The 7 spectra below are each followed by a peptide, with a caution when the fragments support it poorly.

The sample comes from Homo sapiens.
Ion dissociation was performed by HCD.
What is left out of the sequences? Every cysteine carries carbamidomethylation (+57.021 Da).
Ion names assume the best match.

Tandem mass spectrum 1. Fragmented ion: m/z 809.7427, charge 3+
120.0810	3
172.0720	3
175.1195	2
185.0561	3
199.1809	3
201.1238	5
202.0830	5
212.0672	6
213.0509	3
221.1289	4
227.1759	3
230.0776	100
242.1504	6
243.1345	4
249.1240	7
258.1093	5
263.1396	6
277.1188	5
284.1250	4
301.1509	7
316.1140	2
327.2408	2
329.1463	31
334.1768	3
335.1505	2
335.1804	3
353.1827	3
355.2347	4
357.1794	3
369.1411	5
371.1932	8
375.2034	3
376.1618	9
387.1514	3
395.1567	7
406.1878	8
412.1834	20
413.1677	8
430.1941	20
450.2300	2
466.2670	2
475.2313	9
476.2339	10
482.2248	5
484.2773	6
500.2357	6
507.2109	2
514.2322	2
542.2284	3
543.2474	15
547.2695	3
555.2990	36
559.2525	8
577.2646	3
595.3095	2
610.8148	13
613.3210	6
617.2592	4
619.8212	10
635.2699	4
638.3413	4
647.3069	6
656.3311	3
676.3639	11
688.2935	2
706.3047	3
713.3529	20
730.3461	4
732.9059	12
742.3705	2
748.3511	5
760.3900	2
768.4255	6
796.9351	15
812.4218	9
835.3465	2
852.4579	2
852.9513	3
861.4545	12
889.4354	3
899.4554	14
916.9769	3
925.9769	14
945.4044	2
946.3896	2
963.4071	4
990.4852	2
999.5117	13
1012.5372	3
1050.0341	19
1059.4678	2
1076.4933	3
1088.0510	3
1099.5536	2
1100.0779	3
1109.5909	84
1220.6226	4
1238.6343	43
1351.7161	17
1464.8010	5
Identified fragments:
- y1 +R, 175.1195
- y2 +C, 335.1505
- y3 +A, 406.1878
- y4 +H, 543.2474
- y5 +I, 656.3311
- y6 +G, 713.3529
- y6(2+), 357.1794
- y7 +V, 812.4218
- y8 +S, 899.4554
- y8(2+), 450.2300
- y9 +L, 1012.5372
- y10 +P, 1109.5909
- y10(2+), 555.2990
- y11 +E, 1238.6343
- y11(2+), 619.8212
- y12 +I, 1351.7161
- y12(2+), 676.3639
- y13 +L, 1464.8010
- y13(2+), 732.9059
- y14(2+) +A, 768.4255
- y15(2+) +G, 796.9351
- y16(2+) +E, 861.4545
- y17(2+) +E, 925.9769
- y18(2+) +F, 999.5117
- y19(2+) +T, 1050.0341
- b2 +DN, 230.0776
- b3 +V, 329.1463
- b4 +T, 430.1941
- b5 +F, 577.2646
- b6 +E, 706.3047
- b7 +E, 835.3465
- b9 +GA, 963.4071
- b10 +L, 1076.4933
- y11-H2O, 1220.6226
- y11-H2O(2+), 610.8148
- y16-H2O(2+), 852.4579
- y17-H2O(2+), 916.9769
- b2-H2O, 212.0672
- b2-NH3, 213.0509
- b4-H2O, 412.1834
- b4-NH3, 413.1677
- b5-H2O, 559.2525
- b6-H2O, 688.2935
- b9-H2O, 945.4044
- b9-NH3, 946.3896
- b10-NH3, 1059.4678
- a2, 202.0830
- a3, 301.1509
- int(LI-CO), 199.1809
- int(VT), 201.1238
- int(TF-CO), 221.1289
- int(LI), 227.1759
- int(GAL), 242.1504
- int(IE), 243.1345
- int(TF), 249.1240
- int(EGA), 258.1093
- int(FE), 277.1188
- int(EEG), 316.1140
- int(GALI), 355.2347
- int(EGAL), 371.1932
- int(EEGA), 387.1514
- int(TFEE), 507.2109
- imm(F), 120.0810
Assignment: DNVTFEEGALIEPLSVGIHACR (0.99)
PTMs: only the fixed ones | Intensity explained: 82%

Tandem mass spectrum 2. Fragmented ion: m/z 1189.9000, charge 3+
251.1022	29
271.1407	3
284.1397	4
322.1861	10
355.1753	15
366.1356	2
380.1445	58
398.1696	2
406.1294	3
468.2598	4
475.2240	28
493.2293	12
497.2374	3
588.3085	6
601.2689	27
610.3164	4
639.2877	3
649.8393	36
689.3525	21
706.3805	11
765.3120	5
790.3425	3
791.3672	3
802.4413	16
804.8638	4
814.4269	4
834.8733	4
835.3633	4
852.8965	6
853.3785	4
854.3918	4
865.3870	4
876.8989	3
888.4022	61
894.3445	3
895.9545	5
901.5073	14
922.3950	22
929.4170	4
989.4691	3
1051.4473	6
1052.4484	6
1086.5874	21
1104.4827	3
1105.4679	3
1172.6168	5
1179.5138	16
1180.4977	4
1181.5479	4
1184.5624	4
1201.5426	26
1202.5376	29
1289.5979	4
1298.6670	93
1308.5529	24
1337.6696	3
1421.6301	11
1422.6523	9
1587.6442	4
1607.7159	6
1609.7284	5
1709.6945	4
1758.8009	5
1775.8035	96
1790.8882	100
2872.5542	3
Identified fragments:
- y4, 475.2240
- y5 +I, 588.3085
- y6 +T, 689.3525
- y7 +I, 802.4413
- y8 +V, 901.5073
- y10 +GQ, 1086.5874
- y12 +PD, 1298.6670
- y12(2+), 649.8393
- y13(2+) +L, 706.3805
- y16 +SYE, 1790.8882
- y16(2+), 895.9545
- b6, 765.3120
- int(SYE), 380.1445
- int(SYEL), 493.2293
- int(PDGQV), 497.2374
- int(PDGQVI), 610.3164
Assignment: FEQ(deam)EMVRAAASSSPERSYELPDGQVITIGNER (0.45); or FEQEMVRAAASSSPERSYELPDGQVITIGNER via the M+1 peak (0.40)
The extra dalton could be deamidation or an isotope peak.

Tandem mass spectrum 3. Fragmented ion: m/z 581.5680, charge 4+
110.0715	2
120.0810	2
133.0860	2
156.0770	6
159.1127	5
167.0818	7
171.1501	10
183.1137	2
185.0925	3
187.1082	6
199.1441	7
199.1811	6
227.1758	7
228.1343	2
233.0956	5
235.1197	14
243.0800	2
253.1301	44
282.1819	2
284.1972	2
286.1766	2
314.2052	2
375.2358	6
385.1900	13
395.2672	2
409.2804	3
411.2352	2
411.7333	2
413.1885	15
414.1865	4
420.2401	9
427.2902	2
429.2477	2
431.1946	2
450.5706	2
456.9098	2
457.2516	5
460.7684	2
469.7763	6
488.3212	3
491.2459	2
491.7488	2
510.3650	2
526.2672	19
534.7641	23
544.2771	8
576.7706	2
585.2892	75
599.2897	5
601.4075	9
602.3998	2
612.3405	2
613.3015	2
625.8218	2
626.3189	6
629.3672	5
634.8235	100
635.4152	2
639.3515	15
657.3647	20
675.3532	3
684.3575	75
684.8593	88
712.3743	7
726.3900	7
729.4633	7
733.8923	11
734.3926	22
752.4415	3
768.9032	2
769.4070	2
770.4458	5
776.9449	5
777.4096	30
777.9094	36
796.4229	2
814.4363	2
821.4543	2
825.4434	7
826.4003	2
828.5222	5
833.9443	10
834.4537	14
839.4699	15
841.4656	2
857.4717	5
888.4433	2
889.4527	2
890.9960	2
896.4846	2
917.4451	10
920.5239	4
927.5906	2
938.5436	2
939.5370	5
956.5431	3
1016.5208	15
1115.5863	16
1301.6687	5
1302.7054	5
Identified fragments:
- y1 +H, 156.0770
- y2 +P, 253.1301
- y5 +AFQ, 599.2897
- y8(2+) +RPE, 491.2459
- y9(2+) +S, 534.7641
- y10(2+) +T, 585.2892
- y11(2+) +V, 634.8235
- y12(2+) +V, 684.3575
- y13(2+) +V, 733.8923
- y14(2+) +S, 777.4096
- y15(2+) +L, 833.9443
- b4, 431.1946
- b5 +L, 544.2771
- b6 +L, 657.3647
- b7 +L, 770.4458
- b8 +S, 857.4717
- b9 +V, 956.5431
- y2-H2O, 235.1197
- y10-NH3(2+), 576.7706
- y11-H2O(2+), 625.8218
- y11-NH3(2+), 626.3189
- y12-H2O(2+), 675.3532
- y14-NH3(2+), 768.9032
- y15-NH3(2+), 825.4434
- b2-H2O, 243.0800
- b4-H2O, 413.1885
- b5-H2O, 526.2672
- b6-H2O, 639.3515
- b7-H2O, 752.4415
- b8-H2O, 839.4699
- b9-H2O, 938.5436
- a2, 233.0956
- a6, 629.3672
- int(SV-CO), 159.1127
- int(VV-CO), 171.1501
- int(SV), 187.1082
- int(VV), 199.1441
- int(LL-CO), 199.1811
- int(LL), 227.1758
- int(GLL), 284.1972
- int(SVV), 286.1766
- int(LLS), 314.2052
- int(LLLS), 427.2902
- imm(H), 110.0715
- imm(F), 120.0810
- y12(2+) isotope, 684.8593
- y14-NH3(2+) isotope, 769.4070
- y14(2+) isotope, 777.9094
Assignment: EMGLLLLSVVVTSRPEAFQPH (0.99)
PTMs: none | Intensity explained: 75%

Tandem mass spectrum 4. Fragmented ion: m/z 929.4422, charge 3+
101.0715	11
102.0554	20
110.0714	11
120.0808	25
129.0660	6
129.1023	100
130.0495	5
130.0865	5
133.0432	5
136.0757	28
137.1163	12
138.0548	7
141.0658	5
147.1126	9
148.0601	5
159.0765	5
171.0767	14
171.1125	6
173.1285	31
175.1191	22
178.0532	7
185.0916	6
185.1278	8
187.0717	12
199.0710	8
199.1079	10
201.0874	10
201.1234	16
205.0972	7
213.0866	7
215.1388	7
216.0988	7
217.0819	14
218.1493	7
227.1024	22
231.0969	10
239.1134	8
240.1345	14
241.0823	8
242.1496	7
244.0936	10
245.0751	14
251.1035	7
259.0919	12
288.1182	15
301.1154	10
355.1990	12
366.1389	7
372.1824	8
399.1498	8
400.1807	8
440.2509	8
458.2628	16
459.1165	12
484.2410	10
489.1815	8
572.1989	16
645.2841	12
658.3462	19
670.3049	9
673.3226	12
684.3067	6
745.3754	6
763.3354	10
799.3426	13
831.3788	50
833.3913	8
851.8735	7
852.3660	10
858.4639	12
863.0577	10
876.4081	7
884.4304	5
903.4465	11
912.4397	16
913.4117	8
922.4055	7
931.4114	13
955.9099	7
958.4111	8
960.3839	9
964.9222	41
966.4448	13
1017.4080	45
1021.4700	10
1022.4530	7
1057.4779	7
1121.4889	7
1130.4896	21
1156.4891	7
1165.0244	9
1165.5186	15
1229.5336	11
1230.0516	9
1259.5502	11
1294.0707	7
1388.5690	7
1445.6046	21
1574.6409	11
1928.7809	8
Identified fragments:
- y4, 489.1815
- y5 +R, 645.2841
- y8 +EGE, 960.3839
- y9 +G, 1017.4080
- y10 +L, 1130.4896
- y11 +E, 1259.5502
- y12 +E, 1388.5690
- y13 +G, 1445.6046
- y14 +E, 1574.6409
- y15(2+) +K, 851.8735
- y17(2+) +PE, 964.9222
- y18(2+) +L, 1021.4700
- y20(2+) +EA, 1121.4889
- y21(2+) +S, 1165.0244
- y22(2+) +E, 1229.5336
- b2 +SL, 201.1234
- b4 +KE, 458.2628
- b7 +SEA, 745.3754
- b8 +L, 858.4639
- y2-H2O, 245.0751
- y17-H2O(2+), 955.9099
- y21-NH3(2+), 1156.4891
- b4-H2O, 440.2509
- a2, 173.1285
- int(GEG), 244.0936
- int(SEA), 288.1182
- int(PEK), 355.1990
- int(PEKE), 484.2410
- int(PEKEGE), 670.3049
- imm(E), 102.0554
- y21(2+) isotope, 1165.5186
Assignment: SLKESEALPEKEGEELGEGERPEED (0.99)
PTMs: none | Intensity explained: 35%

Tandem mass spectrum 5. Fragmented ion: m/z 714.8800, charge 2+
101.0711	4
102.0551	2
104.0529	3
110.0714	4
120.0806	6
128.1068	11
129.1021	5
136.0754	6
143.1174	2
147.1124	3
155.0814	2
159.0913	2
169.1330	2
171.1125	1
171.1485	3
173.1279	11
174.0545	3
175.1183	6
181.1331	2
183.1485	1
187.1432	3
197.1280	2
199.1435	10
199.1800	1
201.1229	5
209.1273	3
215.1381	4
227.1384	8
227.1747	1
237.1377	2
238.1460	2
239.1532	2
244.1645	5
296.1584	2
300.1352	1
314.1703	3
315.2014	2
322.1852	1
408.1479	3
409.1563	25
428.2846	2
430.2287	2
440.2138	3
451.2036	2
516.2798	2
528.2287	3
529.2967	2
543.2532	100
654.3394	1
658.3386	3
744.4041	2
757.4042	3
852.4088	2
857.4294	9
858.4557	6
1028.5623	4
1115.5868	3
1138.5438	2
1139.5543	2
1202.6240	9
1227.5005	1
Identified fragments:
- y1 +K, 147.1124
- y2 +P, 244.1645
- y3 +A, 315.2014
- y4 +D, 430.2287
- y5 +V, 529.2967
- y6 +E, 658.3386
- y7 +V, 757.4042
- y8 +T, 858.4557
- y10 +GL, 1028.5623
- y11 +S, 1115.5868
- y12 +S, 1202.6240
- b2 +(ac)-IA, 227.1384
- b3 +S, 314.1703
- y1-H2O, 129.1021
- b2-H2O, 209.1273
- b3-H2O, 296.1584
- b5-H2O, 440.2138
- b7-H2O, 654.3394
- a1, 128.1068
- a2, 199.1435
- imm(E), 102.0551
Assignment: (ac)-IASSGLTVEVDAPK (0.99)
PTMs: acetylation on the N-terminus | Intensity explained: 28%

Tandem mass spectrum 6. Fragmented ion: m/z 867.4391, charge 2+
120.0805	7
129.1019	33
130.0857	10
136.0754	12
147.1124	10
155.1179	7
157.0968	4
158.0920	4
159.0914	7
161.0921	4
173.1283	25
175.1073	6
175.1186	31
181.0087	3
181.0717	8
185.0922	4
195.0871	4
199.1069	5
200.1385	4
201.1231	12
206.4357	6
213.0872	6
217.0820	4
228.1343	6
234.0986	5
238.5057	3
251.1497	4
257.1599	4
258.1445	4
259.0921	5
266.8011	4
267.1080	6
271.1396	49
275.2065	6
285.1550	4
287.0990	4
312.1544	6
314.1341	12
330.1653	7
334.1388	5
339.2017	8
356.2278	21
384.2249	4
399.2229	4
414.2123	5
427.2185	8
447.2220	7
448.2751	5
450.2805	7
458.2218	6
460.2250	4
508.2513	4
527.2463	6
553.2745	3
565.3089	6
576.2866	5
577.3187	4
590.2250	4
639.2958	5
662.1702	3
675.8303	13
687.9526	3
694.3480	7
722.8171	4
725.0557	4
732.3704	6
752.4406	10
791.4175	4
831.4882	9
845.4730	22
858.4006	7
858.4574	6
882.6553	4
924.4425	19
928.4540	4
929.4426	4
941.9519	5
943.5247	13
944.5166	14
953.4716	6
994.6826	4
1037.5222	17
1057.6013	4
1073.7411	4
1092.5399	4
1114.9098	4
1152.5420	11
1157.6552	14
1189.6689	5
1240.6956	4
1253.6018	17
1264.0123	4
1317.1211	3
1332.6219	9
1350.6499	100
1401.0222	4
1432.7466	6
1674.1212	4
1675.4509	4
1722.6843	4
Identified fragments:
- y1 +R, 175.1186
- y3 +FK, 450.2805
- y4 +D, 565.3089
- y5 +E, 694.3480
- y7 +TE, 924.4425
- y8 +I, 1037.5222
- y9 +D, 1152.5420
- y10 +T, 1253.6018
- y11 +P, 1350.6499
- y11(2+), 675.8303
- y12(2+) +L, 732.3704
- b2 +VG, 157.0968
- b3 +N, 271.1396
- b4 +L, 384.2249
- y1-NH3, 158.0920
- a2, 129.1019
- a4, 356.2278
- int(PT), 199.1069
- int(NL-CO), 200.1385
- int(TD), 217.0820
- int(NL), 228.1343
- int(EE), 259.0921
- int(GNL), 285.1550
- int(TDI-H2O), 312.1544
- int(PTD), 314.1341
- int(TDI), 330.1653
- int(LPTD), 427.2185
- imm(F), 120.0805
Assignment: VGNLPTDITEEDFKR (0.99)
PTMs: none | Intensity explained: 49%

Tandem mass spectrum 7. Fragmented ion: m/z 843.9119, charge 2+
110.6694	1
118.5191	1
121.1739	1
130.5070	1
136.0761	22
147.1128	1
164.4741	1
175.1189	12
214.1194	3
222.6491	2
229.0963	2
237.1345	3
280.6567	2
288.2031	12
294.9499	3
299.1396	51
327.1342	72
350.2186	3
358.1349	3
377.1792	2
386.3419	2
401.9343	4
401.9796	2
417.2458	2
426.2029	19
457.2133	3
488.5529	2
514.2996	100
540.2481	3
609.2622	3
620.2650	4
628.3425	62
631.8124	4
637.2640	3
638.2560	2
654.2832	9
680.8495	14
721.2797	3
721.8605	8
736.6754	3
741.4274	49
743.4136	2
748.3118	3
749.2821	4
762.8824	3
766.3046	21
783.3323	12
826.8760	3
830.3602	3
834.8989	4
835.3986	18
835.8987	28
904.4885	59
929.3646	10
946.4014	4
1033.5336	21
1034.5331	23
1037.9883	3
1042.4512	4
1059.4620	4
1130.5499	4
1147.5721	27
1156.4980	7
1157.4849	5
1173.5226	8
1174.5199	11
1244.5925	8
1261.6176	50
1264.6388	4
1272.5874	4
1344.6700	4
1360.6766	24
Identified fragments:
- y1 +R, 175.1189
- y2 +L, 288.2031
- y3 +E, 417.2458
- y4 +P, 514.2996
- y5 +N, 628.3425
- y6 +L, 741.4274
- y7 +Y, 904.4885
- y8 +E, 1033.5336
- y9 +N, 1147.5721
- y10 +N, 1261.6176
- y11 +V, 1360.6766
- y11(2+), 680.8495
- b2 +YY, 327.1342
- b3 +V, 426.2029
- b4 +N, 540.2481
- b5 +N, 654.2832
- b6 +E, 783.3323
- b7 +Y, 946.4014
- b9 +LN, 1173.5226
- y9-NH3, 1130.5499
- y10-NH3, 1244.5925
- b5-NH3, 637.2640
- b6-NH3, 766.3046
- b7-NH3, 929.3646
- b8-NH3, 1042.4512
- b9-NH3, 1156.4980
- a2, 299.1396
- precursor-H2O(2+), 834.8989
- precursor-NH3(2+), 835.3986
- int(VN), 214.1194
- int(NNE), 358.1349
- int(YVN), 377.1792
- imm(Y), 136.0761
- precursor-NH3(2+) isotope, 835.8987
- y8 isotope, 1034.5331
- b9 isotope, 1174.5199
Assignment: YYVNNEYLNPELR (0.99)
PTMs: none | Intensity explained: 88%